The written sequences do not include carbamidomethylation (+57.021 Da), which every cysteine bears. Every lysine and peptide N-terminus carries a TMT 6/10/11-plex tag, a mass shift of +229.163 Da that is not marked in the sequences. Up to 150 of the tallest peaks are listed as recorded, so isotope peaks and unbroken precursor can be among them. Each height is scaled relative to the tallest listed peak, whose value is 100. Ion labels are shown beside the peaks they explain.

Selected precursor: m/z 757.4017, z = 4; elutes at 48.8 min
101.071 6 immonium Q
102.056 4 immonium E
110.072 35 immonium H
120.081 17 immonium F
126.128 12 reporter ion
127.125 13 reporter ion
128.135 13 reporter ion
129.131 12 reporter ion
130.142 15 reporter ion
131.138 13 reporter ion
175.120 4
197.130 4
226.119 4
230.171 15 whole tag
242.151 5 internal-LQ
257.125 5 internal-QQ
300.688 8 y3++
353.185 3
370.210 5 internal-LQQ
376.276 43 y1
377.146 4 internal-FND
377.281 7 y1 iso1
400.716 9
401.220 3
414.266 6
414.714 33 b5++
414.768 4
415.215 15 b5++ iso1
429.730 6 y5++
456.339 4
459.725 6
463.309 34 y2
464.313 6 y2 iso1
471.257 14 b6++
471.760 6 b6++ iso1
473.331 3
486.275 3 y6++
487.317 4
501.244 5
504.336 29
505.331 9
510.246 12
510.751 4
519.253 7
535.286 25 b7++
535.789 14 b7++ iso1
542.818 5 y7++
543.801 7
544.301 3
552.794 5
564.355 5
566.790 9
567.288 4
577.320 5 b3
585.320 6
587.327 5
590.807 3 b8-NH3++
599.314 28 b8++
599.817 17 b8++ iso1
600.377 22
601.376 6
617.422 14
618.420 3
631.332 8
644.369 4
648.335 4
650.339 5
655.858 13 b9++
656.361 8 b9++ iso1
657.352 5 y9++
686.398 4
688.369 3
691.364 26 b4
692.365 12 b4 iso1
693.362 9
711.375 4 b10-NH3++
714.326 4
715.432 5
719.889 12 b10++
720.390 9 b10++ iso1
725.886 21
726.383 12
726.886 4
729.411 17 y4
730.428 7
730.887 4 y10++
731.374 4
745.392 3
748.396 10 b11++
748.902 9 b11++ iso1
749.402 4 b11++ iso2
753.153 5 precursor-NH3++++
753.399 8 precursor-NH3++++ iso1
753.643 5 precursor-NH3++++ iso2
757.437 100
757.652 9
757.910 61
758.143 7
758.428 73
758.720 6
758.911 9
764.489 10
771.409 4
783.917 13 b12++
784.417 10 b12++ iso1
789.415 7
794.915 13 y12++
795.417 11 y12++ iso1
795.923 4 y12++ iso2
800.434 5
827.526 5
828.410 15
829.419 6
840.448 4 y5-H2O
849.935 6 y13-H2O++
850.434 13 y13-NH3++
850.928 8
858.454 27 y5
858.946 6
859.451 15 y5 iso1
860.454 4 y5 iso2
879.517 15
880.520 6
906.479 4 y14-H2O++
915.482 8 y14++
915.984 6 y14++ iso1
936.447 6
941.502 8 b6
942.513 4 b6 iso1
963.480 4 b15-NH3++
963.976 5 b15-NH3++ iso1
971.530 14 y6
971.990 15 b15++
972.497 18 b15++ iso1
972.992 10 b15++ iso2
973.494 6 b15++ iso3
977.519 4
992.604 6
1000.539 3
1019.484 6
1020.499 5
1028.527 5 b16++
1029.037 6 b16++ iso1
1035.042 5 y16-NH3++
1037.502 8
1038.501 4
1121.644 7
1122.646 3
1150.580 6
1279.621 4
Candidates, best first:
#1 EFANHLQQLQGAFNDLIEEHSK [99%]
Formula: C129[13C]8H210N34[15N]2O41
Share of listed intensity explained: 53%
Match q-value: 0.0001
Protein: Nuclear mitotic apparatus protein 1 (Numa1, F1LW91)
Protein positions: 327-348
Neutral mass: 3025.578 Da
Likely also present: QCIGTM(+15.99)TIEIDFLQK (3+), giving 504.336: y2, 617.422: y3, 688.369: b4, 764.489: y4, 789.415: b5, 879.517: y5, 936.447: b6, 992.604: y6, 1037.502: b7, 1121.644: y7, 1150.580: b8, 1279.621: b9

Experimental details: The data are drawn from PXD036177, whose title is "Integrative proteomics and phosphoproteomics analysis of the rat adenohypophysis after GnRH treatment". Species: Rattus norvegicus. Recorded for this sample: material: adenohypophysis; multiplexed conditions: negative control and GnRH (gonadorelin) treated. Digestion protease: trypsin. Data were collected with HCD fragmentation on Q Exactive HF.